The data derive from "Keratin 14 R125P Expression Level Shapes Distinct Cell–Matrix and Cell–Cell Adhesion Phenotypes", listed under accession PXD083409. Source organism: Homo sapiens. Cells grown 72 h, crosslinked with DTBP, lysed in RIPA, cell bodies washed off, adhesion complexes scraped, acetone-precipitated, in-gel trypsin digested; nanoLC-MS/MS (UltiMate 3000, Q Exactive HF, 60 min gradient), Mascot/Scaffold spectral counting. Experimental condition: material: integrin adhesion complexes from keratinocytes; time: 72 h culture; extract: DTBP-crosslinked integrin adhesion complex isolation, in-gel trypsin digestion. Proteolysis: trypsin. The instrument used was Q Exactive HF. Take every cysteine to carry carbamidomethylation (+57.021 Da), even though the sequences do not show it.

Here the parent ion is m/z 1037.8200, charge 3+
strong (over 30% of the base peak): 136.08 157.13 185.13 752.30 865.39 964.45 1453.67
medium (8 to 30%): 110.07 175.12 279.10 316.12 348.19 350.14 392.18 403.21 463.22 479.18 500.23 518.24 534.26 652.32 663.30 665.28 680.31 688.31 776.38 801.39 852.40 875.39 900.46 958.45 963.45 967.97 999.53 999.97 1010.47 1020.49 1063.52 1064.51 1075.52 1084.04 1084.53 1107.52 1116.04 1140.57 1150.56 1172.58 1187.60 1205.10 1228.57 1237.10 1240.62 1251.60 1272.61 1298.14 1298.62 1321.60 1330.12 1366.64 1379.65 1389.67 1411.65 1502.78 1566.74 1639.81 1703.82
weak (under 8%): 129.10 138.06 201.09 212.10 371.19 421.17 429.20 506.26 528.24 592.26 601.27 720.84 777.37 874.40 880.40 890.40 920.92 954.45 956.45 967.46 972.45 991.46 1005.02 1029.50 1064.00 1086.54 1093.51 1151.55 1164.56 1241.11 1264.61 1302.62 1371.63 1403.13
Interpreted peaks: 175.12: y1+ | 403.21: y3+ | 518.24: y4+ | 665.28: y5+ | 752.30: y6+ | 865.39: y7+ | 964.45: y8+ | 1063.52: y9+ | 1150.56: y10+ | 1251.60: y11+ | 1366.64: y12+ | 1453.67: y13+ | 534.26: b4+ | 1321.60: b11+ | 601.27: y5-CH4SO+ | 688.31: y6-CH4SO+ | 801.39: y7-CH4SO+ | 900.46: y8-CH4SO+ | 999.53: y9-CH4SO+ | 1389.67: y13-CH4SO+ | 972.45: b17-H2O++ | 1403.13: b25-H2O++ | 506.26: a4+ | 316.12: internal DAE | 350.14: internal YDA | 392.18: internal LYD | 429.20: internal DAEL | 463.22: internal LYDA | 479.18: internal YDAE | 110.07: immonium H | 136.08: immonium Y
Leading candidate: (carb)-VLYDAELSQMQTHVSDTSVVLSM(ox)DNNR, moderate
Observed mass: 3110.438 Da